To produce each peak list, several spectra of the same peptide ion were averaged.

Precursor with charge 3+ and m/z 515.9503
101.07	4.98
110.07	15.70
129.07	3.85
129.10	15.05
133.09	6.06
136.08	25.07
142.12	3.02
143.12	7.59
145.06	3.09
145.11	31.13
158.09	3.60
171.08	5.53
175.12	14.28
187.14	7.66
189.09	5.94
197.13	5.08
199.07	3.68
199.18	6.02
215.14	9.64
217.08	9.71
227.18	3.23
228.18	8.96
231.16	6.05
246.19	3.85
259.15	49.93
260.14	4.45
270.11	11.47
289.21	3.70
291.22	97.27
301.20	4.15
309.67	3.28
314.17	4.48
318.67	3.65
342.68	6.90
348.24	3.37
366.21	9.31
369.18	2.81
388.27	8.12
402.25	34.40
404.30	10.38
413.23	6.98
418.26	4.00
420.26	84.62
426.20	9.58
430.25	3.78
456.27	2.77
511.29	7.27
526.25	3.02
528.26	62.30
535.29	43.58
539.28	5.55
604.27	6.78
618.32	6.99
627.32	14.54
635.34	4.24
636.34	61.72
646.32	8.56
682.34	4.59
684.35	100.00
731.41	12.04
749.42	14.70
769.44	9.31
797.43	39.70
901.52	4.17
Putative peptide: [iTRAQ4plex]-NPGDVGLLTDEK[iTRAQ4plex], 99%
Modifications: an iTRAQ 4-plex tag on the N-terminus and an iTRAQ 4-plex tag on K12 | Calculated mass: 1544.8290 Da | Explained intensity: 79% | Bond coverage: 10 of 11 | Order not fixed by the main ion series: P2-G3
Labelled peaks:
b6: 684.35
y1: 291.22
y2: 420.26
b4: 528.26
y4: 636.34
b1: 259.15
y3: 535.29
b7: 797.43
y2-H2O: 402.25
whole tag: 145.11
y5: 749.42
b5: 627.32
y5-H2O: 731.41
internal PGD: 270.11
internal TD: 217.08
internal LT: 215.14
internal PGDVG: 426.20
y5-H2O++: 366.21
a7: 769.44
internal LT-CO: 187.14
y4-H2O: 618.32
b3: 413.23
a1: 231.16
internal LL-CO: 199.18
internal TD-CO: 189.09
internal PGDVGL: 539.28
internal LT-H2O: 197.13
y7-H2O: 901.52
internal TD-H2O: 199.07
y4++: 318.67
y4-H2O++: 309.67
internal LL: 227.18
internal PGDV: 369.18

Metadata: The sample was prepared from Plasmodium falciparum. The experiment used HCD for fragmentation.